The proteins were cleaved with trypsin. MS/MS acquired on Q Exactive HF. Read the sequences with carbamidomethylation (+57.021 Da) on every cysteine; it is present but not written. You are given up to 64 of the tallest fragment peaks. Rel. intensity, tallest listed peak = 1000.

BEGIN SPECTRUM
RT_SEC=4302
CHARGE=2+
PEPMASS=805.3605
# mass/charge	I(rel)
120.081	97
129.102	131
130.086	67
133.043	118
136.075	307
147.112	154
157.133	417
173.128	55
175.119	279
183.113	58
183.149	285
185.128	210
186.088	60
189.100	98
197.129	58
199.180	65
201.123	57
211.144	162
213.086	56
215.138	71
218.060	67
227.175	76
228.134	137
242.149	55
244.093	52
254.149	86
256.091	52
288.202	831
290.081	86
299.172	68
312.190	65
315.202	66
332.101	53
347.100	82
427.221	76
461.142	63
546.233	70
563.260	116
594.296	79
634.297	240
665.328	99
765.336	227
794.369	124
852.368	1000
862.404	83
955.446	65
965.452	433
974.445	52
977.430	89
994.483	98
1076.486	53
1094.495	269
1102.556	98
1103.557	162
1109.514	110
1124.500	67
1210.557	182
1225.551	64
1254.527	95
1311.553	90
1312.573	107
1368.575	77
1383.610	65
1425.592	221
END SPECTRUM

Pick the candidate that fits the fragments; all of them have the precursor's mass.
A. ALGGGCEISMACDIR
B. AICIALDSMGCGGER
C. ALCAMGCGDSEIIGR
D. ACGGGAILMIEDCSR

A fits best.

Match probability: 0.99
Assignments:
133.043  Imm-C(cam)
157.133  a(2)
173.128  internal IS-CO
175.119  y(1)
183.113  internal IS-H2O
185.128  b(2)
201.123  internal IS
218.060  internal GC
228.134  internal LGG
242.149  b(3)
288.202  y(2)
290.081  internal CE
299.172  b(4)
332.101  internal GGGC
347.100  internal GCE
546.233  y(4)-NH3
563.260  y(4)
634.297  y(5)
765.336  y(6)
852.368  y(7)
965.452  y(8)
1076.486  y(9)-H2O
1094.495  y(9)
1254.527  y(10)
1311.553  y(11)
1368.575  y(12)
1425.592  y(13)